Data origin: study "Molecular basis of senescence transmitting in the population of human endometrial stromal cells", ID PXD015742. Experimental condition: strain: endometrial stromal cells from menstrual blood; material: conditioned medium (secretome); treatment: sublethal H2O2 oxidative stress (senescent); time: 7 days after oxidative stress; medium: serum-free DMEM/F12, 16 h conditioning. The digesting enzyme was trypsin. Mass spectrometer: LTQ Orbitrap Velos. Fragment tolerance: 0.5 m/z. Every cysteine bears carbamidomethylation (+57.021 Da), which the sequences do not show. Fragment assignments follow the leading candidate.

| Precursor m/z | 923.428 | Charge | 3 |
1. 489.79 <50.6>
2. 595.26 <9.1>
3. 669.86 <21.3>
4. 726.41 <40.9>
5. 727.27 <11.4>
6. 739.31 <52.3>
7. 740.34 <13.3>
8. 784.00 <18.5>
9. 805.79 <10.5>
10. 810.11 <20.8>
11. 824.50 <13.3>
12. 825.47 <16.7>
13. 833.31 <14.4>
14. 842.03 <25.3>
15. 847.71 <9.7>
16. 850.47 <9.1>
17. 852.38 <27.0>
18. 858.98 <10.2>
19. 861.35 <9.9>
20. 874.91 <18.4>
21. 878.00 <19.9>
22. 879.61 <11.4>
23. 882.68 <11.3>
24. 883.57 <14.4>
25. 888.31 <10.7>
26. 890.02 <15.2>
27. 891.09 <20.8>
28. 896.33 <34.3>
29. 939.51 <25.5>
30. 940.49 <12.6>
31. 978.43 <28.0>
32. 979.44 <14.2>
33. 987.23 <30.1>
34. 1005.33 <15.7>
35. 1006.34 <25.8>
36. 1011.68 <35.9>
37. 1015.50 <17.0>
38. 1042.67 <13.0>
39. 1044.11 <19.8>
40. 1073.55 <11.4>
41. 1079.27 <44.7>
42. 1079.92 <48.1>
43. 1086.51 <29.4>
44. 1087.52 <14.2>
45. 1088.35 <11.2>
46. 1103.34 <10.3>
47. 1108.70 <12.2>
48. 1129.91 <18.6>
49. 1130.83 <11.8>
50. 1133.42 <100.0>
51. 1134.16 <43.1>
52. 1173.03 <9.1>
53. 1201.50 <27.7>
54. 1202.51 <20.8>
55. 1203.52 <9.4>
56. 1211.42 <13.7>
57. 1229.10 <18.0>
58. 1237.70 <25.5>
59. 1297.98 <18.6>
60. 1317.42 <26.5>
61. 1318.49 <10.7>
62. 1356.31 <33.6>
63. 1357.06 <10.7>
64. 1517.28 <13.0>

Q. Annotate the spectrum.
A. y5 (595.26) | y12^2+ (669.86) | y13^2+ (726.41) | y7 (739.31) | y7 M+1 (740.34) | y14^2+ (784.00) | b14^2+ (842.03) | y8 (852.38) | y16^2+ (890.02) | y9 (939.51) | y9 M+1 (940.49) | y18^2+ (987.23) | b17-H2O^2+ (1006.34) | b17^2+ (1015.50) | b18^2+ (1044.11) | y10 (1086.51) | b9 (1103.34) | y20^2+ (1108.70) | y21^2+ (1173.03) | y11 (1201.50) | y22^2+ (1237.70) | b23^2+ (1297.98) | b11 (1317.42) | b11 M+1 (1318.49)

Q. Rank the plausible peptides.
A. FM[Oxidation]EENEGHIVDIHDFSLGSSPHVR
How sure: 99%
Other candidates: none close

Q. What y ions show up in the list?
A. y5, y7, y8, y9, y10, y11, y12, y13, y14, y16, y18, y20, y21 and y22.

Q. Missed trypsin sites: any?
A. It has none.

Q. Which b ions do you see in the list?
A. b9, b11, b14, b17, b18 and b23.